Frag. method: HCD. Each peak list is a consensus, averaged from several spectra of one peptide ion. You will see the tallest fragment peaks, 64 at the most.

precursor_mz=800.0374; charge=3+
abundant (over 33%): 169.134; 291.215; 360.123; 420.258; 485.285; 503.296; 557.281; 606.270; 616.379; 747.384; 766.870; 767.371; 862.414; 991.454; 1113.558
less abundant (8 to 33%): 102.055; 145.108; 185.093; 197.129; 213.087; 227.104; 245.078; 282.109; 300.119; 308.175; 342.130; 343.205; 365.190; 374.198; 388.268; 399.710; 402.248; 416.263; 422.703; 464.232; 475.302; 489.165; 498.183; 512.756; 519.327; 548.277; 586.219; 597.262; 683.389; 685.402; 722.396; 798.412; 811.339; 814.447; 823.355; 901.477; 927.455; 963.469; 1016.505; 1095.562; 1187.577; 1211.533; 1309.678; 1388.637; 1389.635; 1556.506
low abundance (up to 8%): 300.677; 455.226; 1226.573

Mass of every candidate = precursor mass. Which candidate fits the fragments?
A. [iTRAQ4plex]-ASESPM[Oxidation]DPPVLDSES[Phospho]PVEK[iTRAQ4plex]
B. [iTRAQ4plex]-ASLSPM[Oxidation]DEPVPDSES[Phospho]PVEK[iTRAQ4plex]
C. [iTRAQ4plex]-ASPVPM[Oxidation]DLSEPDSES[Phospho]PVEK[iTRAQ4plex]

B, sequence [iTRAQ4plex]-ASLSPM[Oxidation]DEPVPDSES[Phospho]PVEK[iTRAQ4plex]. Matching the b and y ions to the spectrum gives 4 for A, 12 for B and 7 for C.

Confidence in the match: 0.98
Peak assignments: Imm-E 102.055; whole tag 145.108; int(PV-CO) 169.134; int(SP) 185.093; int(PV) 197.129; int(PD) 213.087; int(EP) 227.104; int(DE) 245.078; int(PDS-H2O) 282.109; y1 291.215; int(PDS) 300.119; int(DEP) 342.130; y5-H3PO4++ 343.205; int(PM[Oxidation]D) 360.123; a3 388.268; y2-H2O 402.248; b3 416.263; y2 420.258; a4 475.302; b4-H2O 485.285; int(PM[Oxidation]DE) 489.165; b4 503.296; y3 519.327; y9-H3PO4++ 557.281; int(PM[Oxidation]DEP) 586.219; y9-H2O++ 597.262; y9++ 606.270; y4 616.379; b6-CH4SO 683.389; y5-H3PO4 685.402; b6 747.384; b7-CH4SO 798.412; y6-H3PO4 814.447; b7 862.414; y7-H3PO4 901.477; b8-CH4SO 927.455; a8 963.469; b8 991.454; y8-H3PO4 1016.505; y9-H3PO4 1113.558; b10 1187.577; y9 1211.533; y11-H3PO4 1309.678; y11-H2O 1389.635